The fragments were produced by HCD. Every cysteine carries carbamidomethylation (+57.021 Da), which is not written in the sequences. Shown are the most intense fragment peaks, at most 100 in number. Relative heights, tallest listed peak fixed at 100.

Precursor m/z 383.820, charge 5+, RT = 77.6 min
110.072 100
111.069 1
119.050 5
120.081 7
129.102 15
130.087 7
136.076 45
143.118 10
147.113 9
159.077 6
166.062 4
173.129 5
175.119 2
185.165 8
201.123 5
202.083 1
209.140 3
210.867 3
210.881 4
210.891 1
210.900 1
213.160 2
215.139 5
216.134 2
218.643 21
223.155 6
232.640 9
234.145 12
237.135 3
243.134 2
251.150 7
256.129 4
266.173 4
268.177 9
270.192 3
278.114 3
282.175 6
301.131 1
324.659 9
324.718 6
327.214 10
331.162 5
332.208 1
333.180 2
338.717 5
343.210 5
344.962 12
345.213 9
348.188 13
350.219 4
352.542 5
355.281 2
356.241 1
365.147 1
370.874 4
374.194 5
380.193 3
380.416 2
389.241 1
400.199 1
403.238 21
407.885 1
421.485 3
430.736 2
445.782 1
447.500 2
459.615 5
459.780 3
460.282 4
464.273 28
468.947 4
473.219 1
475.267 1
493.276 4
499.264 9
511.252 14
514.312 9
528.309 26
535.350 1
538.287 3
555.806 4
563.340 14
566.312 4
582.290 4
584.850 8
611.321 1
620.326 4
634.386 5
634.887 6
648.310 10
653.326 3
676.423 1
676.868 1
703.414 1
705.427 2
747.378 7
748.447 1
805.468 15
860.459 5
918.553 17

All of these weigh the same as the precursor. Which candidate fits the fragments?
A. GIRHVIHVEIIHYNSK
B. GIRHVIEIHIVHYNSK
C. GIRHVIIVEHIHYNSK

Selected: B, GIRHVIEIHIVHYNSK. Per candidate, the matched b and y ions number 18 for A, 33 for B and 18 for C.

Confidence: 99%
Annotated peaks: 110.072 immonium H | 129.102 y1-H2O | 130.087 y1-NH3 | 136.076 immonium Y | 143.118 a2 | 147.113 y1 | 185.165 int. VI-CO | 202.083 int. NS | 209.140 int. HV-CO | 213.160 int. VI | 215.139 int. IE-CO | 216.134 y2-H2O | 223.155 int. IH-CO | 232.640 b4 2+ | 234.145 y2 | 237.135 int. HV | 243.134 int. IE | 251.150 int. IH | 256.129 y4 2+ | 270.192 int. IR | 278.114 int. YN | 282.175 b5 2+ | 301.131 int. HY | 324.659 y5 2+ | 327.214 b3 | 331.162 y3-NH3 | 333.180 y8 3+ | 338.717 b6 2+ | 348.188 y3 | 350.219 int. HVI | 352.542 b9 3+ | 365.147 int. YNS | 370.874 y9 3+ | 374.194 y6 2+ | 380.193 int. EIH | 380.416 prec-NH3 5+ | 400.199 int. VHY | 403.238 b7 2+ | 430.736 y7 2+ | 459.780 b8 2+ | 464.273 b4 | 468.947 b12 3+ | 493.276 int. IEIH | 499.264 y8 2+ | 511.252 y4 | 528.309 b9 2+ | 535.350 a5 | 555.806 y9 2+ | 563.340 b5 | 584.850 b10 2+ | 611.321 y10-H2O 2+ | 620.326 y10 2+ | 634.386 b11 2+ | 634.887 b11 2+ isotope | 648.310 y5 | 676.423 b6 | 676.868 y11 2+ | 747.378 y6 | 805.468 b7 | 860.459 y7 | 918.553 b8